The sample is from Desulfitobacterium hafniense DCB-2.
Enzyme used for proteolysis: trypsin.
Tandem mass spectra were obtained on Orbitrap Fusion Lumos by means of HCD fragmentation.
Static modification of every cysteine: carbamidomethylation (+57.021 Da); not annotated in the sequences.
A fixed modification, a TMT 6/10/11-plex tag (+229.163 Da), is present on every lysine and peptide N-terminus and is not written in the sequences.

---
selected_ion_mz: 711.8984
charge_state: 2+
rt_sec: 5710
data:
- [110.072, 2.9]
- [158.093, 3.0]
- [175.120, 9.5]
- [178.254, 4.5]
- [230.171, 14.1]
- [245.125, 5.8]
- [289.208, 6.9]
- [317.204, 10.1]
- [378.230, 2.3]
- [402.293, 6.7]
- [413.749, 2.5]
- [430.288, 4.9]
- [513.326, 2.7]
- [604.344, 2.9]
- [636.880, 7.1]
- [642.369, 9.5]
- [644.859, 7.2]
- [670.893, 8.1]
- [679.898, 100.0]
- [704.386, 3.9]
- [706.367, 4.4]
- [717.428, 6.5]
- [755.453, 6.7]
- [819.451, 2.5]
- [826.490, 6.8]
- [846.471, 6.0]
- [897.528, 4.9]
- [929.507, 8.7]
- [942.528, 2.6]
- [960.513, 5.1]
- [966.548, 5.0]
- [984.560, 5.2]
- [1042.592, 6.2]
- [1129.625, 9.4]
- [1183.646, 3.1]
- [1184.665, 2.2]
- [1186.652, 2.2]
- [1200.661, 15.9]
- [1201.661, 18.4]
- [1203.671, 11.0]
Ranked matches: {"SLM(+15.99)ELAASISR": "99%"}
Modifications: oxidation on M3
Formula: C57[13C]4H108N15[15N]O20S
Matched intensity: 67%
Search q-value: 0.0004
From protein: Threonine--tRNA ligase (thrS, B8FZH0)
Residues: 20-30
Taxon: Desulfitobacterium hafniense
Fragment assignments: 158.093 -> y(1)-NH3 | 175.120 -> y(1) | 230.171 -> whole tag | 245.125 -> y(2)-NH3 | 289.208 -> a(1) | 317.204 -> b(1) | 402.293 -> a(2) | 430.288 -> b(2) | 513.326 -> b(3)-CH4SO | 604.344 -> y(6) | 642.369 -> b(4)-CH4SO | 679.898 -> precursor-CH4SO^2 | 706.367 -> b(4) | 717.428 -> y(7) | 755.453 -> b(5)-CH4SO | 819.451 -> b(5) | 826.490 -> b(6)-CH4SO | 846.471 -> y(8) | 897.528 -> b(7)-CH4SO | 929.507 -> y(9)-CH4SO | 984.560 -> b(8)-CH4SO | 1042.592 -> y(10)-CH4SO